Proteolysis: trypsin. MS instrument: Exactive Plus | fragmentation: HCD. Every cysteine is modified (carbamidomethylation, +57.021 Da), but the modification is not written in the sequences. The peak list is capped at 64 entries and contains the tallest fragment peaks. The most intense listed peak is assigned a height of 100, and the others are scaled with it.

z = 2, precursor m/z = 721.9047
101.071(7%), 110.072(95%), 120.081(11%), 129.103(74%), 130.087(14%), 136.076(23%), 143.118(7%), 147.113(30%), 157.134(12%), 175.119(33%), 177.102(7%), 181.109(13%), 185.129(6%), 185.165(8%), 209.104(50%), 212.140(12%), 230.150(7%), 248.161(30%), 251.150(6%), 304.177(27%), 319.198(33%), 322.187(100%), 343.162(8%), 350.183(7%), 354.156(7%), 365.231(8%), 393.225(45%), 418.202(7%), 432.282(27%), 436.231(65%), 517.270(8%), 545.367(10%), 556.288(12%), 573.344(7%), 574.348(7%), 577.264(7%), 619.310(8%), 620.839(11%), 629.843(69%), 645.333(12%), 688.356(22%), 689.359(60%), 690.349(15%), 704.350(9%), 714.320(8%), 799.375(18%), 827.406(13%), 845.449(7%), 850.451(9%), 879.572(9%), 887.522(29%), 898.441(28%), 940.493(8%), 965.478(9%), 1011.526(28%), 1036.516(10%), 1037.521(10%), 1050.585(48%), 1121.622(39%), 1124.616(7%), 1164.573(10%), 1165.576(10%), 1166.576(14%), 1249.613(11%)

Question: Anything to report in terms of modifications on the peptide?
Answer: The answer is no.

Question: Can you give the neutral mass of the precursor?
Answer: The neutral mass is 1441.795 Da, from (m/z − 1.00728) × 2.

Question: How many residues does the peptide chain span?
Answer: Number of residues: 14.

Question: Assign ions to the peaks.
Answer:
- y(1), 147.113
- y(2), 248.161
- y(3), 319.198
- y(4), 432.282
- y(5), 545.367
- y(9), 887.522
- y(10), 1050.585
- y(11), 1121.622
- y(12)^2+, 629.843
- b(2), 185.129
- b(3), 322.187
- b(4), 393.225
- b(5), 556.288
- b(8), 799.375
- b(9), 898.441
- b(10), 1011.526
- b(11), 1124.616
- y(1)-H2O, 129.103
- y(1)-NH3, 130.087
- y(2)-H2O, 230.150
- y(12)-H2O^2+, 620.839
- b(3)-H2O, 304.177
- a(2), 157.134
- a(4), 365.231
- int. HA-CO, 181.109
- int. HA, 209.104
- int. IH, 251.150
- int. GGEV, 343.162
- imm. H, 110.072
- imm. Y, 136.076

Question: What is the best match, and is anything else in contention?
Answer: AIHAYGGEVIIATK, high, 99%

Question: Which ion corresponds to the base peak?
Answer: The annotation at m/z 322.187 is b(3), which stands for the first 3 residues (AIH), charge 1+.